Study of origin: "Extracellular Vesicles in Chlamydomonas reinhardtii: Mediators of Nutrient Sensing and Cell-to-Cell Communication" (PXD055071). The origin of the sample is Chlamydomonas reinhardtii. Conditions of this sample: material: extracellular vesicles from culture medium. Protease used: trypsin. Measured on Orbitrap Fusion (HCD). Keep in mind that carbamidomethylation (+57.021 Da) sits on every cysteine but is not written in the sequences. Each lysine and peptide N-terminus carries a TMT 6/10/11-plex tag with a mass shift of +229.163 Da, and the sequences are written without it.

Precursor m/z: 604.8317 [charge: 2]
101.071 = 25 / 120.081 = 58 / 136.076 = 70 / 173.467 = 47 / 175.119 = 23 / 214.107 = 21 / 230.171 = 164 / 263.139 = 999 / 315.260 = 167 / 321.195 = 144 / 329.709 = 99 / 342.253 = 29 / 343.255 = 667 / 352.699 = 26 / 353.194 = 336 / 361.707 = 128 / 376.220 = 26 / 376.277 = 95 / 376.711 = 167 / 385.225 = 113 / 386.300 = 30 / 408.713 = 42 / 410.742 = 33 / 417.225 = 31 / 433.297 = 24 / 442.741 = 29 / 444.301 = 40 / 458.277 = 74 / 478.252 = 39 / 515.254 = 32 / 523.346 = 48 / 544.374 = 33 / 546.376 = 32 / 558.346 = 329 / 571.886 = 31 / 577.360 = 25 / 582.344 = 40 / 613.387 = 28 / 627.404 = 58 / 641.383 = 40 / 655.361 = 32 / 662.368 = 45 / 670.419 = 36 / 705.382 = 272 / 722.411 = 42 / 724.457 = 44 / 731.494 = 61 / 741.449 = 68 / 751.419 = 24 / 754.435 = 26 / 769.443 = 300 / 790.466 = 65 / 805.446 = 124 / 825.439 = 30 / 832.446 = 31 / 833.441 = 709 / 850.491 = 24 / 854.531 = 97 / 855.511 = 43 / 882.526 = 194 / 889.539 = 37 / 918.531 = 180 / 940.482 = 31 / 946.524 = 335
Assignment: ITNM(ox)QIPF
Chance of being right: 99%
Molecular formula: C52[13C]4H90N11[15N]O15S
Theoretical neutral mass: 1207.6474 Da
Share of listed intensity explained: 63%
Bonds covered: 6 of 7
Protein: C-type lectin domain-containing protein (CHLRE_03g155750v5, A0A2K3DW02)
Observed mass: 1207.649 Da
Order not shown by the fragments: P7-F8
Explained peaks: y_2 = 263.139 | b_5 = 833.441 | b_1 = 343.255 | b_6 = 946.524 | b_3 = 558.346 | b_5-CH4SO = 769.443 | b_4 = 705.382 | b_6-CH4SO = 882.526 | a_6 = 918.531 | a_1 = 315.260 | cleaved tag = 230.171 | a_5 = 805.446 | imm(F) = 120.081 | b_2 = 444.301 | b_4-CH4SO = 641.383 | y_3 = 376.220 | imm(Q) = 101.071